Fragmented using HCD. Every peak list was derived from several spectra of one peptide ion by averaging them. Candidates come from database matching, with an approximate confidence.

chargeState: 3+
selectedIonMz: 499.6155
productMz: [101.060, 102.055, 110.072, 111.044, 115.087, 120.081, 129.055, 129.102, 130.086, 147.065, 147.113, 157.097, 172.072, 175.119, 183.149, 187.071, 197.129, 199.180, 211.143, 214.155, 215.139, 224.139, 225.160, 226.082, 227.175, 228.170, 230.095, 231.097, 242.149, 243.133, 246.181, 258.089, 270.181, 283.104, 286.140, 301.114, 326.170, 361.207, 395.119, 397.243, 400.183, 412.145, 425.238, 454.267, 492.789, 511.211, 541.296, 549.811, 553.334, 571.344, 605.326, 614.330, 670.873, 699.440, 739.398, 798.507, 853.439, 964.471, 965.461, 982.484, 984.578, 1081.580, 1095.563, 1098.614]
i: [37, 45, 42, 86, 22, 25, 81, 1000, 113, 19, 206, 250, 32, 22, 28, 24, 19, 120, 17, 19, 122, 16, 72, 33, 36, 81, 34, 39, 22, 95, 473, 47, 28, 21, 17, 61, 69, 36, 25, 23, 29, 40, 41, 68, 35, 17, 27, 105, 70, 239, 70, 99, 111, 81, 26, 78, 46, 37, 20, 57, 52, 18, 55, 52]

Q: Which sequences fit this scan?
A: (carb)-ILENGEVKPLDVK
Conf.: 99%
Runners-up: none close

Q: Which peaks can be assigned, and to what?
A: [(102.055, "immonium E"), (129.102, "a1"), (130.086, "y1-NH3"), (147.113, "y1"), (157.097, "b1"), (172.072, "NG internal"), (183.149, "PL-CO internal"), (187.071, "GE internal"), (211.143, "PL internal"), (215.139, "LE-CO internal"), (228.170, "y2-H2O"), (243.133, "LE internal"), (246.181, "y2"), (270.181, "b2"), (283.104, "ENG-H2O internal"), (286.140, "GEV internal"), (301.114, "ENG internal"), (326.170, "PLD internal"), (361.207, "y3"), (400.183, "NGEV internal"), (425.238, "PLDV internal"), (454.267, "EVKP internal"), (492.789, "y9++"), (541.296, "y10-NH3++"), (549.811, "y10++"), (553.334, "y5-H2O"), (571.344, "y5"), (605.326, "y11-H2O++"), (614.330, "y11++"), (670.873, "y12++"), (699.440, "y6"), (798.507, "y7"), (984.578, "y9"), (1081.580, "y10-NH3"), (1098.614, "y10")]

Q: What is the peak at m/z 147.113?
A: What appears at m/z 147.113 is y1, namely the last residue (K), charge 1+.

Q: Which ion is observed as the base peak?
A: m/z 129.102 is due to a1, that is, the first residue (I), charge 1+, minus CO.

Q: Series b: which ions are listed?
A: b1 and b2.